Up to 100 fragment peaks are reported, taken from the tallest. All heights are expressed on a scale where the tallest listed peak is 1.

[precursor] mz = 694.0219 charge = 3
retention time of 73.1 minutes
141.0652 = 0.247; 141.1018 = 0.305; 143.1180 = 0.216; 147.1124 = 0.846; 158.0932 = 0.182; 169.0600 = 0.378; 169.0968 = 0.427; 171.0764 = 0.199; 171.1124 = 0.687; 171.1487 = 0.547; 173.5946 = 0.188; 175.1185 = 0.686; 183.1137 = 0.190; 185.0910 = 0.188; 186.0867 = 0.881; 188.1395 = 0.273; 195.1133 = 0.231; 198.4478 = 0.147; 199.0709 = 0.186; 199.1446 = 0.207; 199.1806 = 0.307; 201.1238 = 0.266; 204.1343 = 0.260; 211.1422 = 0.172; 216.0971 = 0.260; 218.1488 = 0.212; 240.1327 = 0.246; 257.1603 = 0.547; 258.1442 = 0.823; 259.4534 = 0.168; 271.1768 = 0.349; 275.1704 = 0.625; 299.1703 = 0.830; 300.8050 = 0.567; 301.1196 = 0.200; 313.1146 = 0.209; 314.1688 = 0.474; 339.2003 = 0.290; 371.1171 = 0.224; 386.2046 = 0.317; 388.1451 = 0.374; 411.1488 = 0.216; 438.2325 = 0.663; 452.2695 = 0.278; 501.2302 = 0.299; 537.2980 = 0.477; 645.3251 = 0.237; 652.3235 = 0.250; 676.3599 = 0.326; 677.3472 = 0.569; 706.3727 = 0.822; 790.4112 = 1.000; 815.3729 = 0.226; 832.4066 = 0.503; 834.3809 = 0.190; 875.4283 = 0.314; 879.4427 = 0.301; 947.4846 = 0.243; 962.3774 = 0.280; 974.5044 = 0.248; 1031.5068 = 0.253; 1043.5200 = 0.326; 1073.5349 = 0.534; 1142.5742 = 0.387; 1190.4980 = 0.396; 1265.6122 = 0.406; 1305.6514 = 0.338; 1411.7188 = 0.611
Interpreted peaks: 147.1124 = y1, 275.1704 = y2, 438.2325 = y3, 537.2980 = y4, 652.3235 = y5, 1073.5349 = y8, 1411.7188 = y11, 706.3727 = y11++, 790.4112 = y13++, 171.1124 = b2, 299.1703 = b3, 386.2046 = b4, 501.2302 = b5, 879.4427 = b9, 257.1603 = y2-H2O, 258.1442 = y2-NH3, 143.1180 = a2, 271.1768 = a3, 314.1688 = internal VDV, 339.2003 = internal PLQ, 388.1451 = internal GQSD
Peptide call: LGQSDPAPLQH[Carbamidomethyl]QVDVYQK
Reliability: 75%
Alternative assignments: none found

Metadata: Species of origin: Rattus norvegicus. The sample: strain: Sprague-Dawley; material: liver; treatment: disulfiram; dose: 100 mg/kg body weight; medium: standard diet; time: 12 weeks. Enzymatic digestion was performed using trypsin. These are HCD spectra acquired on Q Exactive.